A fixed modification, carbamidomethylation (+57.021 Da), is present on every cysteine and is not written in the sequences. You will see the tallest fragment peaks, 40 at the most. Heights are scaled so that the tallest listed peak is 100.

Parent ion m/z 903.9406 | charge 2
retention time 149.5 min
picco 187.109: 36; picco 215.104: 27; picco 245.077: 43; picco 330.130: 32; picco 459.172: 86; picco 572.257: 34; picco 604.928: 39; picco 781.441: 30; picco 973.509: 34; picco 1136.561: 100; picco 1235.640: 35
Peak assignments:
- y10, 973.509
- y11 +Y, 1136.561
- y12 +V, 1235.640
- b2 +DV, 215.104
- b3 +D, 330.130
- b4 +E, 459.172
- b5 +I, 572.257
- a2, 187.109
- int. DE, 245.077
Matches:
1. DVDEIVYNDAGEAIGVK: 90%
Mods: none | Chemical formula: C78H123N19O30 | Precursor mass error: -0.9 ppm | Matched intensity: 86% | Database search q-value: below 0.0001 | Source protein: Rab GDP dissociation inhibitor (THAPSDRAFT_26136, B8BVN8) | Position in protein: 256-272 | Neutral mass: 1805.867 Da | Residues whose order the peaks leave open: D1-V2, N8-K17

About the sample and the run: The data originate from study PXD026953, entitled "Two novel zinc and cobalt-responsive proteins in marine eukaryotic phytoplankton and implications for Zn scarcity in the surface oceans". Sample details: organism: Thalassiosira pseudonana; strain: CCMP1335; material: whole cells; treatment: zinc added (no cobalt); time: log phase; medium: EDTA-buffered trace metal seawater medium. enzyme=trypsin. Instrument used: Q Exactive.